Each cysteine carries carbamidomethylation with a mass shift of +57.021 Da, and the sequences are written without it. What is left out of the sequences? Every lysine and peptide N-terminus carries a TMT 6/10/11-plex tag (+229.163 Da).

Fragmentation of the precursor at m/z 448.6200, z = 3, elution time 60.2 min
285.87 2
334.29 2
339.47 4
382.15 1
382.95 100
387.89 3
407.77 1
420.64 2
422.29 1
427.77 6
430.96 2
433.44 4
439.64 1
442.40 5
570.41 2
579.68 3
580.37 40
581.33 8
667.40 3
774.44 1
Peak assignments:
| m/z | ion |
|---|---|
| 339.47 | b5^2 |
| 382.95 | y5^2 |
| 387.89 | b6^2 |
| 570.41 | y3 |
| 580.37 | b4 |
| 581.33 | b4+i |
| 667.40 | y4 |
| 774.44 | b6 |
Rank 1: GPPVPPPPK (90%)
Modifications: only the fixed ones
Elemental formula: C59[13C]8H108N12[15N]2O14
Calculated mass: 1342.8379 Da
Precursor error: +0.2 ppm
Intensity explained: 85%
Organism: Mus musculus
Measured neutral mass: 1342.838 Da
Stretches of unproven order: G1-V4, P7-K9

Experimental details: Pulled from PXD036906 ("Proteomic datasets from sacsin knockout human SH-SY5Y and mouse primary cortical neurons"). This one is from Mus musculus. Enzyme used for proteolysis: trypsin. Which fragmentation method? CID. Fragment tolerance: 0.5 m/z.